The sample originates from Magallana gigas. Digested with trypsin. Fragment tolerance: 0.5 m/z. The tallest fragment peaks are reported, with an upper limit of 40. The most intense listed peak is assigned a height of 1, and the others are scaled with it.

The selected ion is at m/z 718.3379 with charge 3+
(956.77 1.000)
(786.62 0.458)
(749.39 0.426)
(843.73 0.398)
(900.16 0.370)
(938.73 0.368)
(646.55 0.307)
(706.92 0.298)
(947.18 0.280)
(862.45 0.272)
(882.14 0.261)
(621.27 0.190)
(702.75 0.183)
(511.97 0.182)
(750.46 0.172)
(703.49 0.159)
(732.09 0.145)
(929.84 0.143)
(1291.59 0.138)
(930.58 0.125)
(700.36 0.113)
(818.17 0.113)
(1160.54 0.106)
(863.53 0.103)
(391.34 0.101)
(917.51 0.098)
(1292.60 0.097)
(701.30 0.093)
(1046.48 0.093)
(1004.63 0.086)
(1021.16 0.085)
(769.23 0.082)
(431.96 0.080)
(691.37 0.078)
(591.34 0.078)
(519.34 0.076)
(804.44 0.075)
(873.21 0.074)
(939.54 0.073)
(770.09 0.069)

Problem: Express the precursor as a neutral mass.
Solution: 2151.992 Da, where the mass equals 3 times (m/z − 1.00728).

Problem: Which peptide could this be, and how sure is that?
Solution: NYLQGDLLENMIQDNMNK
Posterior probability: 99%

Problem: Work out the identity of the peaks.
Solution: 391.34 is b3, 431.96 is y7^2+, 519.34 is b4, 621.27 is y5, 646.55 is b11^2+, 691.37 is b6, 702.75 is b12^2+, 732.09 is y12^2+, 749.39 is y6, 750.46 is y6 M+1, 804.44 is b7, 818.17 is y14^2+, 862.45 is y7, 863.53 is y7 M+1, 882.14 is y15^2+, 917.51 is b8, 938.73 is y16^2+, 947.18 is b16^2+, 1046.48 is b9, 1160.54 is b10, 1291.59 is b11, 1292.60 is b11 M+1